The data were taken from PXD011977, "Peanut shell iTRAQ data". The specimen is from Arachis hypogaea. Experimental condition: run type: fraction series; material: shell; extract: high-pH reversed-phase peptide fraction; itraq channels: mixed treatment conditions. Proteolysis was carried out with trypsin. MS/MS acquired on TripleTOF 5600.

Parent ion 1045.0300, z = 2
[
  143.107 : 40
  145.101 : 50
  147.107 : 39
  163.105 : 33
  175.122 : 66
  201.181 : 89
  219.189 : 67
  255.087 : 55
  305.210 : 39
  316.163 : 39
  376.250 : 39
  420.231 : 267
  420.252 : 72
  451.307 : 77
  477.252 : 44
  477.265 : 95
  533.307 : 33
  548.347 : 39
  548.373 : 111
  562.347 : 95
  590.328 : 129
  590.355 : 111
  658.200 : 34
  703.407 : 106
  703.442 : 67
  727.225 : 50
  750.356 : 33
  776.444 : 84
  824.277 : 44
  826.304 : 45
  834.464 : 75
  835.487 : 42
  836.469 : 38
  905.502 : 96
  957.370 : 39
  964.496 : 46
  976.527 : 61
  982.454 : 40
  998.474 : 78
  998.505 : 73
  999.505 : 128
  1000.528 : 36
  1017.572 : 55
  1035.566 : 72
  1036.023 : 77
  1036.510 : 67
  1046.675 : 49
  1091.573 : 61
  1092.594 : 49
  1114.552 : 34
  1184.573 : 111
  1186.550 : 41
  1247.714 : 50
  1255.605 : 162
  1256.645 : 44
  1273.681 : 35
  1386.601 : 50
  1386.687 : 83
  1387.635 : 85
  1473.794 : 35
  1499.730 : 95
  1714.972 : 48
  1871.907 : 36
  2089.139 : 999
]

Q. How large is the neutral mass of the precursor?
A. With 1.00728 as the proton mass, (m/z − 1.00728) × 2 = 2088.045 Da.

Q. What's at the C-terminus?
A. R, arginine.

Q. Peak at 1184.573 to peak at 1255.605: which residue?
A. The residue mass of alanine (A) is 71.037, which matches the gap of 71.032.

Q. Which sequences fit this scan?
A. [iTRAQ8plex]-DGILMAADTGGSYGSTLR
Posterior probability: 0.99
Not ruled out: -

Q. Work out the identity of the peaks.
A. 175.122: y1, 533.307: y5, 998.505: y10, 1184.573: y12, 1255.605: y13, 1499.730: y15, 750.356: y15^2, 420.231: b1, 477.265: b2, 590.355: b3, 703.442: b4, 834.464: b5, 905.502: b6, 976.527: b7, 1091.573: b8, 562.347: a3, 1036.023: precursor-18^2, 1036.510: precursor-17^2